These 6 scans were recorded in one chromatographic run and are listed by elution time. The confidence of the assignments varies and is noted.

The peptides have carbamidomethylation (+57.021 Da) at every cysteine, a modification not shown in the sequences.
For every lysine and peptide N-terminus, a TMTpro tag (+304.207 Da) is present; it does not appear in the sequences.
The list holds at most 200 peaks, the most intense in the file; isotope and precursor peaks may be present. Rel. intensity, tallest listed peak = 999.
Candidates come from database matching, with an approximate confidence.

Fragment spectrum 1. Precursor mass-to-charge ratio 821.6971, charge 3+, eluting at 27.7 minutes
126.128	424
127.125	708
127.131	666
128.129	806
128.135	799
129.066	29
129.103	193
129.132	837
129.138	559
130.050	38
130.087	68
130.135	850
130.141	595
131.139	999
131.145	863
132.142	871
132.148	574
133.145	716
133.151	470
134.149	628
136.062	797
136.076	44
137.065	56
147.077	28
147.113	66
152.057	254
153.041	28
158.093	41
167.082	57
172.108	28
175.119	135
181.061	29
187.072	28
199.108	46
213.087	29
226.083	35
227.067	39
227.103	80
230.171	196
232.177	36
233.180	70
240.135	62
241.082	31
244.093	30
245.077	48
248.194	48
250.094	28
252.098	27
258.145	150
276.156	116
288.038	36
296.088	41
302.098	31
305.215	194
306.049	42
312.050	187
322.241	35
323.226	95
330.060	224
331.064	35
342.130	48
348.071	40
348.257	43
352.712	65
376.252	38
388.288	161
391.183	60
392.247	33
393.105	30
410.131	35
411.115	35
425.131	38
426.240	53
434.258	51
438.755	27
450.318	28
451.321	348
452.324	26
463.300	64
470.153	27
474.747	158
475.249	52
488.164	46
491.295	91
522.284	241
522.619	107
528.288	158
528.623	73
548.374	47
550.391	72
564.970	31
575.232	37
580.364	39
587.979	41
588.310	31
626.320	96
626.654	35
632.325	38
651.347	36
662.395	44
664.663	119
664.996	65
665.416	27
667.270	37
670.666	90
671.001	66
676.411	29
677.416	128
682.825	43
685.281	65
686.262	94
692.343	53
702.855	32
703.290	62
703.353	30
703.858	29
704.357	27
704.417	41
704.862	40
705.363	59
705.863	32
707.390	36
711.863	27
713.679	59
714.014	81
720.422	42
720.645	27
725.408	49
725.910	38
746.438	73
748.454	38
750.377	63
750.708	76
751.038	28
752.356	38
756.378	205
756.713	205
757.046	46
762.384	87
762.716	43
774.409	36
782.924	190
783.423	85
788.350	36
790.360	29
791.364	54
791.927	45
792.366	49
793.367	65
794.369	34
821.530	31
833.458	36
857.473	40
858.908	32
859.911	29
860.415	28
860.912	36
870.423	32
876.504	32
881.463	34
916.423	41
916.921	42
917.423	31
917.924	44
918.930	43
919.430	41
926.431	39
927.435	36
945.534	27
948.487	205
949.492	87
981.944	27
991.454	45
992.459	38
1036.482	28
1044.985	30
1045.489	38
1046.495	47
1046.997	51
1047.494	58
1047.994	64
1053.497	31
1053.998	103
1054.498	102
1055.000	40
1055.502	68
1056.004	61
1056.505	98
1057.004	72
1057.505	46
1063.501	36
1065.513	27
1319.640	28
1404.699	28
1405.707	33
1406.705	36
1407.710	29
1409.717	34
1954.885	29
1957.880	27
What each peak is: none made
Candidate peptides: none found

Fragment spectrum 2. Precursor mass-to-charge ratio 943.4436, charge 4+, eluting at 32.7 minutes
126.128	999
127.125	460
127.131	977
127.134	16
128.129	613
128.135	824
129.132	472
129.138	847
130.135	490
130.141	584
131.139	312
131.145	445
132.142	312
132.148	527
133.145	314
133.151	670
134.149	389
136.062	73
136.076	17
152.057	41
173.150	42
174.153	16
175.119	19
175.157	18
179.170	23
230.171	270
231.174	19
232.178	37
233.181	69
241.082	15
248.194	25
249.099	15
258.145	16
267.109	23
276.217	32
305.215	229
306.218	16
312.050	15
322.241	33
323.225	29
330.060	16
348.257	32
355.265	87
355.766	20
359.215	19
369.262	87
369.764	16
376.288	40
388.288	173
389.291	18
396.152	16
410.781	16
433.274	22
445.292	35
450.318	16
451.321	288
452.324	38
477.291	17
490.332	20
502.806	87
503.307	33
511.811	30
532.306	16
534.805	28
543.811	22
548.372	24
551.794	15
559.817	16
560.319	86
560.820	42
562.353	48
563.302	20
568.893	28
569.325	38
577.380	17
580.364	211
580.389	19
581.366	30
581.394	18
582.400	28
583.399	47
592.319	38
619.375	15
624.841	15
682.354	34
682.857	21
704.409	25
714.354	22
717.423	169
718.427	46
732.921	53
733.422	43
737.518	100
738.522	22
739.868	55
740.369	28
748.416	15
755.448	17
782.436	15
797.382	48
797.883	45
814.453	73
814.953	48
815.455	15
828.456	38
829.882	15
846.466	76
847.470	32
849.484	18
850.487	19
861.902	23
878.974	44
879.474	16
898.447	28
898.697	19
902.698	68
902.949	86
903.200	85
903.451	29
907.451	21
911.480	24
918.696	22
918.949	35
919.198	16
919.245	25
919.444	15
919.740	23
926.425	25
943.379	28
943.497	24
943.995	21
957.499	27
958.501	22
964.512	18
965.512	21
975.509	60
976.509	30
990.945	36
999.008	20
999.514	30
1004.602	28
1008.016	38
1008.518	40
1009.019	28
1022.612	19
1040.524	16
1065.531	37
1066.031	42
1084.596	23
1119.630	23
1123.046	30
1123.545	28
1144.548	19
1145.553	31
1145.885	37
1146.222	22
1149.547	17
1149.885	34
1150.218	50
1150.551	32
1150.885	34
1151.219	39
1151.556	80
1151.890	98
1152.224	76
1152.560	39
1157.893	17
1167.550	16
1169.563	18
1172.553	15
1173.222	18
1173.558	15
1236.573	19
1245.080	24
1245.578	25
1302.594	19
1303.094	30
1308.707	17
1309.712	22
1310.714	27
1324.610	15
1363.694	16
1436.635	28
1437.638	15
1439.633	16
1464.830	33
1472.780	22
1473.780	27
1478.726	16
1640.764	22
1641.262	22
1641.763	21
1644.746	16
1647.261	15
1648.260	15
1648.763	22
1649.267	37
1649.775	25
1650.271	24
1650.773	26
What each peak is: 451.321 = y1, 580.364 = y2, 717.423 = y3, 359.215 = y3^2, 846.466 = y4, 975.509 = y5, 1363.694 = y9, 682.354 = y9^2, 1119.630 = b8, 560.319 = b8^2, 562.353 = y2-H2O, 828.456 = y4-H2O, 957.499 = y5-H2O, 918.949 = parent-H3PO4^4, 396.152 = int EEH, 305.215 = cleaved tag, 126.128 = reporter, 127.125 = reporter, 127.131 = reporter, 127.134 = reporter, 128.129 = reporter, 128.135 = reporter, 129.132 = reporter, 129.138 = reporter, 130.135 = reporter, 130.141 = reporter, 131.139 = reporter, 131.145 = reporter, 132.142 = reporter, 132.148 = reporter, 133.145 = reporter, 133.151 = reporter, 134.149 = reporter, 306.218 = cleaved tag M+1, 452.324 = y1 M+1, 560.820 = b8^2 M+1, 581.366 = y2 M+1, 682.857 = y9^2 M+1, 718.427 = y3 M+1, 847.470 = y4 M+1, 919.198 = parent-H3PO4^4 M+1, 919.444 = parent-H3PO4^4 M+2, 958.501 = y5-H2O M+1, 976.509 = y5 M+1
Candidate peptides:
* RM(ox)VGGGLQS(ph)AQAS(ph)VPTEEELSSTEEHEK [tentative]
* RM(ox)VGGGLQSAQAS(ph)VPT(ph)EEELSSTEEEHK [speculative]
* RM(ox)VGGGLQS(ph)AQAS(ph)VPTEEELSSTEEEHK [speculative]

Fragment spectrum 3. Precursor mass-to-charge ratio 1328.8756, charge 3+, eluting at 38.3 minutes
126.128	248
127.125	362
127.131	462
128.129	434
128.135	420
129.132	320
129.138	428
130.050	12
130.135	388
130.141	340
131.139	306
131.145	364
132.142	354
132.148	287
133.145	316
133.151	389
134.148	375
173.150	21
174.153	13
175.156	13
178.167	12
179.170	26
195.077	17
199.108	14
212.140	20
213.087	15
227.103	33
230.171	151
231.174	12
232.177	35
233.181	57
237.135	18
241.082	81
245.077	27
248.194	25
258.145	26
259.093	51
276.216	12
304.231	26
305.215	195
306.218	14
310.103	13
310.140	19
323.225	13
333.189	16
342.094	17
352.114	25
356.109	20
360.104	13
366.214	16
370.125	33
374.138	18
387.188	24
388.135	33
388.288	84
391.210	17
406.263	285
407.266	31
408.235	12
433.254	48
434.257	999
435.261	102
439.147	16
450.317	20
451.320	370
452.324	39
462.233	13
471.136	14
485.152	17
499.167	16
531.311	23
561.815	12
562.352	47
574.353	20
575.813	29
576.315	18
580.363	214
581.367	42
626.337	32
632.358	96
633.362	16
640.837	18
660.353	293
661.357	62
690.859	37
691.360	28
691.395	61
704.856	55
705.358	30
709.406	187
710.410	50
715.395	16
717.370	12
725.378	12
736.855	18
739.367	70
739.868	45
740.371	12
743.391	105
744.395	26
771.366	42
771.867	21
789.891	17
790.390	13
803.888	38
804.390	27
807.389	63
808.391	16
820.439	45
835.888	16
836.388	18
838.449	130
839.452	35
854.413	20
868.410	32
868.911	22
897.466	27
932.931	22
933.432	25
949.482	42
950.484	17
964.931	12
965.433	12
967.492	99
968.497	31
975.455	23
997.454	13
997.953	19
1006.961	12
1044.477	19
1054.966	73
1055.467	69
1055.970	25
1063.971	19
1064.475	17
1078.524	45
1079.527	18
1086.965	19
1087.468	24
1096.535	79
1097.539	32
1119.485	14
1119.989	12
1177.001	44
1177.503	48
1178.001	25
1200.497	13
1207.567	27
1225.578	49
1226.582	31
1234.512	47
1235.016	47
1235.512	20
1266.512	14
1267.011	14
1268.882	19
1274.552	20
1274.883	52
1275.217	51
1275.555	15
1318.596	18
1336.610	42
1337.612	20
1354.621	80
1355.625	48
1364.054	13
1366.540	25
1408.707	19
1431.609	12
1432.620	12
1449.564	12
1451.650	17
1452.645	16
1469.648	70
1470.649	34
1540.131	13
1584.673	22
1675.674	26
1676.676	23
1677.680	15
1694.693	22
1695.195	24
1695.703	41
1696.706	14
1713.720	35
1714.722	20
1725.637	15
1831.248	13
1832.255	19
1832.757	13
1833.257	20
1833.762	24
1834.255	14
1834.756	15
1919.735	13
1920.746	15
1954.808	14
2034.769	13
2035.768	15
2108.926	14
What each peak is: none made
Candidate peptides: no peptide assigned

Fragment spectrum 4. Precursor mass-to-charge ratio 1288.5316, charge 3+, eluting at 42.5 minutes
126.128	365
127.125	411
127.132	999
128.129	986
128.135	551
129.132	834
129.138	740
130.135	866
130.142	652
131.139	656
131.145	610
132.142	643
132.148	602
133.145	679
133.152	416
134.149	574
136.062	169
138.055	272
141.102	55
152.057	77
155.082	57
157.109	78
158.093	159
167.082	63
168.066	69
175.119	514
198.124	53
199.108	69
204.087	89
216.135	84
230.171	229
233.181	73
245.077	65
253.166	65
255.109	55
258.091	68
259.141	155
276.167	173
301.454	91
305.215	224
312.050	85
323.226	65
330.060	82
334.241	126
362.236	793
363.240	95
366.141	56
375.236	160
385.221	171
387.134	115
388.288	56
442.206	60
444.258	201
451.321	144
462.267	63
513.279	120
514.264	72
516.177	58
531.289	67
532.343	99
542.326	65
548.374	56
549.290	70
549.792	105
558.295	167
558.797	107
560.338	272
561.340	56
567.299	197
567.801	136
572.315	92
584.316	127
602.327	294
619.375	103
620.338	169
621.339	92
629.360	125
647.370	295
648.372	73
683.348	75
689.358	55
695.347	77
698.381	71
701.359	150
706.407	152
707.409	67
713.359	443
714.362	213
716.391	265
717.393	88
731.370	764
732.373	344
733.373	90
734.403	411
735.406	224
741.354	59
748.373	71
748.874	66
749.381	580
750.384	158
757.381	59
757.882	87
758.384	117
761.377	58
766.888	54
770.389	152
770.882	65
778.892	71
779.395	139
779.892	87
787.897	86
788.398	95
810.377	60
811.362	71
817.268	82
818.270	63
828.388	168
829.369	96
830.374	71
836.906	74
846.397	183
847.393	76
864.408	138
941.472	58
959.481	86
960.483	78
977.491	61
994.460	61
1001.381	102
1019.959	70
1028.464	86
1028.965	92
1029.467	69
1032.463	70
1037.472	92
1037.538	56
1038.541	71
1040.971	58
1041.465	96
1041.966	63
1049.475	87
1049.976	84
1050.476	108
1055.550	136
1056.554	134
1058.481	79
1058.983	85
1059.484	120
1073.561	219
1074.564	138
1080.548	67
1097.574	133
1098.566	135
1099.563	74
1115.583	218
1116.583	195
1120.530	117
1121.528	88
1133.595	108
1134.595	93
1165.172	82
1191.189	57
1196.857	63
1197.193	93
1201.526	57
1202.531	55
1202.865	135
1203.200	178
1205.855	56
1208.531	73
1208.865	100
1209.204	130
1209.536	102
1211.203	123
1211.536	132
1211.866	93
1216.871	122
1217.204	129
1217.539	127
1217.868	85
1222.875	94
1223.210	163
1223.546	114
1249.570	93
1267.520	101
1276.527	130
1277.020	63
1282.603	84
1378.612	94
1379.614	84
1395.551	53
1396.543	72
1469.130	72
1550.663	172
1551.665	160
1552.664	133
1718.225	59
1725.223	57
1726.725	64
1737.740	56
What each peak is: none made
Candidate peptides: no reliable match

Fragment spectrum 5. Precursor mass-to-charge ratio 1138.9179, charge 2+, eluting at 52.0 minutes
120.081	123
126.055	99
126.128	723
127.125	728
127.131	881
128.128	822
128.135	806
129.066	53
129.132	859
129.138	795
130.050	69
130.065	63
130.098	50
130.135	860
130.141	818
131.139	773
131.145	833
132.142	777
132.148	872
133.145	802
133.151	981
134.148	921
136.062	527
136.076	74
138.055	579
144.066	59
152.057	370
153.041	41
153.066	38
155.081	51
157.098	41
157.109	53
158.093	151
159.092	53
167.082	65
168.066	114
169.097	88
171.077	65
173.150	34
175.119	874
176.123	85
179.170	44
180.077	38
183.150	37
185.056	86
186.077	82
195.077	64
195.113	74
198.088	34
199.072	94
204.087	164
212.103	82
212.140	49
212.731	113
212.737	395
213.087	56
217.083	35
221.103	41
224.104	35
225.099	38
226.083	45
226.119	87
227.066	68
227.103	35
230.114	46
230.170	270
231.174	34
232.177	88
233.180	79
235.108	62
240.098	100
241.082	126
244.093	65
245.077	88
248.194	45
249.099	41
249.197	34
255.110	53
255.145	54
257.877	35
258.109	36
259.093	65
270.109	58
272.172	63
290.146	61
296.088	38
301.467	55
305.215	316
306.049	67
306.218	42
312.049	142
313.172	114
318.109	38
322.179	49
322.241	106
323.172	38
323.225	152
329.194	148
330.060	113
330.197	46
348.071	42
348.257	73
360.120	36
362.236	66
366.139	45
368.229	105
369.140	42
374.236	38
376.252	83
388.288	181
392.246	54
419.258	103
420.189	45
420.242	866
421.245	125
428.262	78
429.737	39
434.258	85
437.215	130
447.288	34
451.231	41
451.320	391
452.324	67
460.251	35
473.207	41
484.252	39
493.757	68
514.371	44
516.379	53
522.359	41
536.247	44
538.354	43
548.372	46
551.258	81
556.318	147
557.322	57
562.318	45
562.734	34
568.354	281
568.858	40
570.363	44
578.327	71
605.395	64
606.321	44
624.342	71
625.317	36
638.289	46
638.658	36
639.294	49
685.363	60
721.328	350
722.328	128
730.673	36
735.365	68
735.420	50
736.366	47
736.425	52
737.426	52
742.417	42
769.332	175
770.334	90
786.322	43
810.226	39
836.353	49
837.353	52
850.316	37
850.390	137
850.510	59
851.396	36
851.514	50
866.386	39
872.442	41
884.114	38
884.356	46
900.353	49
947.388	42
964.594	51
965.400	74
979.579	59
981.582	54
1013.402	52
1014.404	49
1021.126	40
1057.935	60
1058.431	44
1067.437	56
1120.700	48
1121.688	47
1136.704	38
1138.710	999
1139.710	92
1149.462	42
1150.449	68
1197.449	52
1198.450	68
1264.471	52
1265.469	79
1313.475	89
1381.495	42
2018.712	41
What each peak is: none made
Candidate peptides: not identified

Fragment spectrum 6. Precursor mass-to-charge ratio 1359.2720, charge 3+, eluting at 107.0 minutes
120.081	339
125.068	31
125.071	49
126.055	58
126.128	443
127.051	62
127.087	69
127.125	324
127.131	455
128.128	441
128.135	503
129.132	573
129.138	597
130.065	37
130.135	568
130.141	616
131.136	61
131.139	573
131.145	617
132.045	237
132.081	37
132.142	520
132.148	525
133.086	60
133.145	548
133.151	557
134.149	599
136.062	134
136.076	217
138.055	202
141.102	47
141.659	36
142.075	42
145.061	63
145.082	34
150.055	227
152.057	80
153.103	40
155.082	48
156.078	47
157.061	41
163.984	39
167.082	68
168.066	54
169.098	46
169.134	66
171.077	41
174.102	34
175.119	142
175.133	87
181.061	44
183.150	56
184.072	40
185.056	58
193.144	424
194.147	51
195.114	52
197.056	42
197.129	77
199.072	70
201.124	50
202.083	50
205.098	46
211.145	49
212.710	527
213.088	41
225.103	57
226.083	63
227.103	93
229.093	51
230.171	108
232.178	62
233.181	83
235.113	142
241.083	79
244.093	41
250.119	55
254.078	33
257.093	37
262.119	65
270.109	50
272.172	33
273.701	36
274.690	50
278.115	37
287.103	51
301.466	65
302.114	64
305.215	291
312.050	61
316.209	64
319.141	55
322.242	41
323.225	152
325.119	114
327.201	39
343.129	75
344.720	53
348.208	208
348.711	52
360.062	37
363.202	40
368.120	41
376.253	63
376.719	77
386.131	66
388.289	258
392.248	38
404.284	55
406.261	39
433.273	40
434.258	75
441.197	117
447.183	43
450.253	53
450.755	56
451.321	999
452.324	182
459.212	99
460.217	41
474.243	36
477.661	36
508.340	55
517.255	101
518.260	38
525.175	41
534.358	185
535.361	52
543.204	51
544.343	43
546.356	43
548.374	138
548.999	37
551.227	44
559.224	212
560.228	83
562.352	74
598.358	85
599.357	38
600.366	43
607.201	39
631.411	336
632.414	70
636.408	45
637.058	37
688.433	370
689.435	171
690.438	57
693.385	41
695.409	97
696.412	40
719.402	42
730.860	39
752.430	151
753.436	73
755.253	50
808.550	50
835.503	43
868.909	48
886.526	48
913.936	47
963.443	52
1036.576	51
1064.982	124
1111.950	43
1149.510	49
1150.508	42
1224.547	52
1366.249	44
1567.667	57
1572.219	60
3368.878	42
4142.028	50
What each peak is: none made
Candidate peptides: no reliable match

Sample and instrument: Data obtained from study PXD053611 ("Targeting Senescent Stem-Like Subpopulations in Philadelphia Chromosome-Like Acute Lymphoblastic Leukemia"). The analysed material came from Mus musculus. The sample: run type: fraction series; material: leukemia cells from xenograft; health: CRLF2-rearranged Ph-like B-cell acute lymphoblastic leukemia; treatment: ruxolitinib in vivo; extract: TiO2 phosphopeptide enrichment; mixed channels: ruxolitinib 0, 3, 7, 28, 56 days in two xenograft models; fraction: 3. Protease for the digest: trypsin. Run on Q Exactive HF, fragmented with HCD.